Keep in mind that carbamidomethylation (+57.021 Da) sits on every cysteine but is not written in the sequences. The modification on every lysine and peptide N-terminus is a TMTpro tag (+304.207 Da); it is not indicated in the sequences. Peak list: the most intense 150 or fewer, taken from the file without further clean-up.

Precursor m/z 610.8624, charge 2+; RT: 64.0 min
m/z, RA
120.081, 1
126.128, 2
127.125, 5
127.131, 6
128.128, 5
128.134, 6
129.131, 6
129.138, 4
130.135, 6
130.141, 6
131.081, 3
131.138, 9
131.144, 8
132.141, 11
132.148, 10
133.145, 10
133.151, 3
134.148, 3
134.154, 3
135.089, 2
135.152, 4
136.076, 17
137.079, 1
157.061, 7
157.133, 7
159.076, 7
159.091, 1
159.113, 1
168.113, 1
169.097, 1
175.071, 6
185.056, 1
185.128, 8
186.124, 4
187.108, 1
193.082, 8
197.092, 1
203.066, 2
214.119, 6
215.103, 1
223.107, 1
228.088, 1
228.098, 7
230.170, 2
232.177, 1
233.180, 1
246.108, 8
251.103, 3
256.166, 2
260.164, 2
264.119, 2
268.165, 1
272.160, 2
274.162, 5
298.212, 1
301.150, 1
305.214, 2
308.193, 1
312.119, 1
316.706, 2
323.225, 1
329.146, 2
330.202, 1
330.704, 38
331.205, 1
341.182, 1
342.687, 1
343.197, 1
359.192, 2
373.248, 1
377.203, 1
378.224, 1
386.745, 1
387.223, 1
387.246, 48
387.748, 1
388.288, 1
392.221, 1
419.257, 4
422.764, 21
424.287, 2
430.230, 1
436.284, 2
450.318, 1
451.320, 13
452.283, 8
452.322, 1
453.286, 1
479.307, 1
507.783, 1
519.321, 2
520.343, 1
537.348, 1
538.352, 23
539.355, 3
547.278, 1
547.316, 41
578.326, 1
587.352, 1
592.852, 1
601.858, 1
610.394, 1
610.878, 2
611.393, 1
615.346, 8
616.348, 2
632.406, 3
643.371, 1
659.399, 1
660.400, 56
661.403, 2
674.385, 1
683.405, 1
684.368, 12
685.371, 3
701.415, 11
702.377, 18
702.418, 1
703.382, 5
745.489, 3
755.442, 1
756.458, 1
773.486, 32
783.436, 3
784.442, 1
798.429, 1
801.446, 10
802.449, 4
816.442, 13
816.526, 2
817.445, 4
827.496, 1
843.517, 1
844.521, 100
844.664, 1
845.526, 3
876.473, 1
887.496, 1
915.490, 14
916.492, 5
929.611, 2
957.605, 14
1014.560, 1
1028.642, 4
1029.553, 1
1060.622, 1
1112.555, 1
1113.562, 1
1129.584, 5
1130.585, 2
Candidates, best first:
1. NQLLAIASS (99%)
Mods: only the fixed ones
Calculated monoisotopic mass: 1219.7097 Da
Explained intensity: 53%
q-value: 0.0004
Cleavage: one end was not made by the enzyme
Interpreted peaks:
| m/z | ion |
|---|---|
| 126.128 | tag reporter |
| 127.125 | tag reporter |
| 127.131 | tag reporter |
| 128.128 | tag reporter |
| 128.134 | tag reporter |
| 129.131 | tag reporter |
| 129.138 | tag reporter |
| 130.135 | tag reporter |
| 130.141 | tag reporter |
| 131.081 | internal AS-CO |
| 131.138 | tag reporter |
| 131.144 | tag reporter |
| 132.141 | tag reporter |
| 132.148 | tag reporter |
| 133.145 | tag reporter |
| 133.151 | tag reporter |
| 134.148 | tag reporter |
| 134.154 | tag reporter |
| 135.152 | tag reporter |
| 157.133 | internal LA-CO |
| 159.076 | internal AS |
| 175.071 | y2-H2O |
| 185.128 | internal LA |
| 193.082 | y2 |
| 246.108 | y3-H2O |
| 256.166 | internal AIA |
| 264.119 | y3 |
| 272.160 | internal IAS |
| 298.212 | internal LLA |
| 305.214 | tag ion |
| 343.197 | internal AIAS |
| 359.192 | y4-H2O |
| 377.203 | y4 |
| 419.257 | b1 |
| 430.230 | y5-H2O |
| 519.321 | a2 |
| 547.316 | b2 |
| 601.858 | prec-H2O 2+ |
| 632.406 | a3 |
| 643.371 | b3-NH3 |
| 660.400 | b3 |
| 661.403 | b3 13C |
| 745.489 | a4 |
| 756.458 | b4-NH3 |
| 773.486 | b4 |
| 816.526 | a5 |
| 827.496 | b5-NH3 |
| 844.521 | b5 |
| 845.526 | b5 13C |
| 929.611 | a6 |
| 957.605 | b6 |
| 1028.642 | b7 |

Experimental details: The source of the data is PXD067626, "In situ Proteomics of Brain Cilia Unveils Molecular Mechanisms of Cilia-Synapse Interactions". Sample from Mus musculus. Sample conditions: extract: streptavidin-enriched biotinylated proteins; fraction: fraction 8. Proteins were cut into peptides with trypsin. Method used for fragmentation: HCD.